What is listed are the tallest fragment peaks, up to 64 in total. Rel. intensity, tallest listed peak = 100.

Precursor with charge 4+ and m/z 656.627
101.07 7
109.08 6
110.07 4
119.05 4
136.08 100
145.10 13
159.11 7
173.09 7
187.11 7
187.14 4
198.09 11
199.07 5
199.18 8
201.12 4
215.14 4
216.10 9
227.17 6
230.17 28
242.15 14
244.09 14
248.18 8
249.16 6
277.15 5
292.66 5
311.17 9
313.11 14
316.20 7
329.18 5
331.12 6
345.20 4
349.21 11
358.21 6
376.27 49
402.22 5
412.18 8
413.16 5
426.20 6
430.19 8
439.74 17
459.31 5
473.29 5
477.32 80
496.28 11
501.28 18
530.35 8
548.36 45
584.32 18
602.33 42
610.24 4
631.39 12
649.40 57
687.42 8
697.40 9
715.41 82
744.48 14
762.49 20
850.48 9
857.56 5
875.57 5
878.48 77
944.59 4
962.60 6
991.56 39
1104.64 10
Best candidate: (+229.16)-DGVTLYLLQSVDQSLLTATK(+229.16) (99%)
Chemical formula: C112[13C]8H201N25[15N]2O37; Calculated mass: 2622.4886 Da; Intensity explained: 90%; Bond coverage: 15 of 19; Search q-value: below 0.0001; Source protein: Structural maintenance of chromosomes flexible hinge domain-containing protein 1 (Smchd1, Q6P5D8); Location: 93-112; Organism: Mus musculus
Fragment ions:
136.08  imm Y
715.41  b5
477.32  y2
878.48  b6
649.40  y4
376.27  y1
548.36  y3
602.33  b4
991.56  b7
230.17  whole tag
762.49  y5
501.28  b3
584.32  b4-H2O
244.09  int DQ
313.11  int DQS-H2O
744.48  y5-H2O
242.15  int LQ
145.10  int TA-CO
631.39  y4-H2O
198.09  int QS-H2O
1104.64  b8
850.48  a6
697.40  b5-H2O
216.10  int QS
311.17  int LQS-H2O
530.35  y3-H2O
199.18  int LL-CO
687.42  a5
430.19  int QSVD
159.11  int SV-CO
101.07  imm Q
173.09  int TA
316.20  y4-H2O^2
187.11  int SV
331.12  int DQS
249.16  int LY-CO
962.60  y7
227.17  int LL
473.29  a3
277.15  int LY
875.57  y6
857.56  y6-H2O
329.18  int LQS
402.22  b2
459.31  y2-H2O
201.12  int VT
944.59  y7-H2O
187.14  int TL-CO
345.20  b1
215.14  int TL

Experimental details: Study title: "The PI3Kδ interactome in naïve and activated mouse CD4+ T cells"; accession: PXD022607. The sample material stems from Mus musculus. Conditions of this sample: material: CD4+ T cell blasts; extract: streptavidin affinity purification; mixed: p110δ-AviTag vs control pull-down, unstimulated vs TCR-stimulated. Digest: trypsin. Recorded with HCD fragmentation (instrument: Q Exactive Plus).